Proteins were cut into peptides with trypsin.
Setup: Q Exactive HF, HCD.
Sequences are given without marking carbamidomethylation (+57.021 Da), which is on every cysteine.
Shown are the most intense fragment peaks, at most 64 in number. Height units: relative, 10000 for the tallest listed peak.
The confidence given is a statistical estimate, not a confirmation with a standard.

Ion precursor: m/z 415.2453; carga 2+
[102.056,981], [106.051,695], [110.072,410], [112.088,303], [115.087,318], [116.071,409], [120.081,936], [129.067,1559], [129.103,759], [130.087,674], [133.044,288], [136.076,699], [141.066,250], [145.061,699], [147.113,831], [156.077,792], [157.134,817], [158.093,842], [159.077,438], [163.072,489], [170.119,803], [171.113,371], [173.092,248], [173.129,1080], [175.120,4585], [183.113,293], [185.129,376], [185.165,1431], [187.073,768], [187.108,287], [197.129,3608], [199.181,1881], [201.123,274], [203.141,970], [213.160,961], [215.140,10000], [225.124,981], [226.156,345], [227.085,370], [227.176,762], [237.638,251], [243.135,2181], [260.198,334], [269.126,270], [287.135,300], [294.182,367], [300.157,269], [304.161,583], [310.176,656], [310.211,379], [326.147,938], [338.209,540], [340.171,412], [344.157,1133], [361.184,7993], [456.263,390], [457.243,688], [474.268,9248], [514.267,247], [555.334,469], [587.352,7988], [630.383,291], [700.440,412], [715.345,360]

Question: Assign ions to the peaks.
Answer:
ion	m/z
a1	102.056
R-17 immonium	112.088
y1-17	158.093
internal-GE-28	159.077
internal-LG	171.113
y1	175.120
internal-GE	187.073
internal-II-28	199.181
a2	215.140
b2-18	225.124
internal-II	227.176
y4^2	237.638
b2	243.135
y2-17	287.135
y5^2	294.182
internal-LGE	300.157
y2	304.161
b3-18	338.209
y3-17	344.157
y3	361.184
y4-17	457.243
y4	474.268
y5	587.352
y6	700.440

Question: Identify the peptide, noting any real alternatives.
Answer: {"EIILGER": "90%"}

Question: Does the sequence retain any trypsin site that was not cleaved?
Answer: Zero.